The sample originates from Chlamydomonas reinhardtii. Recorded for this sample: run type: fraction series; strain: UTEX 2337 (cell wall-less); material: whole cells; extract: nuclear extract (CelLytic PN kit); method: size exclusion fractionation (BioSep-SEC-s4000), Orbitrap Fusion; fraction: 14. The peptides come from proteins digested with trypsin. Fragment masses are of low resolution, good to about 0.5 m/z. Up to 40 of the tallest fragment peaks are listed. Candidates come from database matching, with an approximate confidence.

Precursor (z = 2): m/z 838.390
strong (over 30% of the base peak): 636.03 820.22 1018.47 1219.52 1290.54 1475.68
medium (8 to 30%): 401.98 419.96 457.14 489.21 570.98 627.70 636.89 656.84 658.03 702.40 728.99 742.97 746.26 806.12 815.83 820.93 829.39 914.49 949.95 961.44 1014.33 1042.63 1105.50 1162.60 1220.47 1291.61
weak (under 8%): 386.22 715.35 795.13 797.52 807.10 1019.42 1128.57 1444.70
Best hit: SGGAIAGGSGPM(ox)DLAADGR
Match probability: 99%
PTMs: oxidation on M12
Molecular formula: C66H110N22O27S
Calculated mass: 1674.7631 Da
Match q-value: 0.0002
Species: Chlamydomonas reinhardtii
Precursor neutral mass: 1674.765 Da
Stretches of unproven order: G2-A4, P11-L14, A15-D17, G18-R19
Matched peaks: 386.22 -> b5 | 457.14 -> b6 | 489.21 -> y5 | 702.40 -> y15^2 | 715.35 -> b10 | 728.99 -> y16-18^2 | 795.13 -> y18^2 | 829.39 -> parent-18^2 | 961.44 -> y9 | 1018.47 -> y10 | 1019.42 -> y10 M+1 | 1105.50 -> y11 | 1162.60 -> y12 | 1219.52 -> y13 | 1220.47 -> y13 M+1 | 1290.54 -> y14 | 1291.61 -> y14 M+1 | 1444.70 -> b17